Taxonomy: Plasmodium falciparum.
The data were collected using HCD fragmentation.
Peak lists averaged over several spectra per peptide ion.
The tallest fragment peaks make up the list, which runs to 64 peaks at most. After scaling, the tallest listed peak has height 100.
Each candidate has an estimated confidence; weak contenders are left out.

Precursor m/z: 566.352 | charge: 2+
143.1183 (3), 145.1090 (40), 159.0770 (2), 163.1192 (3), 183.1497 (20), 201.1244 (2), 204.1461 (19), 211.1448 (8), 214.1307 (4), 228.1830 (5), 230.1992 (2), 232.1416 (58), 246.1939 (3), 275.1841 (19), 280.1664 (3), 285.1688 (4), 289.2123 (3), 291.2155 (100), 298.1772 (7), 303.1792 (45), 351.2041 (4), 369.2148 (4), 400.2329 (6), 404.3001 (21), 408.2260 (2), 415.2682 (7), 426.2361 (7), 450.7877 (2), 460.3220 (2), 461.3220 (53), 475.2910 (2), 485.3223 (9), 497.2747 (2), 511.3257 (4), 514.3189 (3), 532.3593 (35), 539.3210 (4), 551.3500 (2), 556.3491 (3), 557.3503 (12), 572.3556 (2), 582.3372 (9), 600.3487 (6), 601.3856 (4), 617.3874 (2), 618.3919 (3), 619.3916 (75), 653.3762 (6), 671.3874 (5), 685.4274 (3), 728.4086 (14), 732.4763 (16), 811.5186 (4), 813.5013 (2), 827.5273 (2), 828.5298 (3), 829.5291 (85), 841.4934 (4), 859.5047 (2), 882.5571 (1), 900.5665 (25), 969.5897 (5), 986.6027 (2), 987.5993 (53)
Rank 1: (+144.10)-SAPISAGIK(+144.10)
Assignment confidence: very strong
Close rivals: none
Explained intensity: 85%
Cleavages seen: 8 of 8
Matched peaks: 145.11 is whole tag, 159.08 is SA internal, 183.15 is PI-CO internal, 201.12 is IS internal, 204.15 is a1+, 211.14 is PI internal, 232.14 is b1+, 275.18 is a2+, 280.17 is PIS-H2O internal, 285.17 is b2-H2O+, 291.22 is y1+, 298.18 is PIS internal, 303.18 is b2+, 369.21 is APIS internal, 400.23 is b3+, 404.30 is y2+, 415.27 is y7++, 426.24 is PISAG internal, 450.79 is y8++, 461.32 is y3+, 532.36 is y4+, 539.32 is PISAGI internal, 557.35 is parent-H2O++, 572.36 is a5+, 582.34 is b5-H2O+, 600.35 is b5+, 601.39 is y5-H2O+, 619.39 is y5+, 653.38 is b6-H2O+, 671.39 is b6+, 728.41 is b7+, 732.48 is y6+, 811.52 is y7-H2O+, 813.50 is a8+, 829.53 is y7+, 841.49 is b8+, 882.56 is y8-H2O+, 900.57 is y8+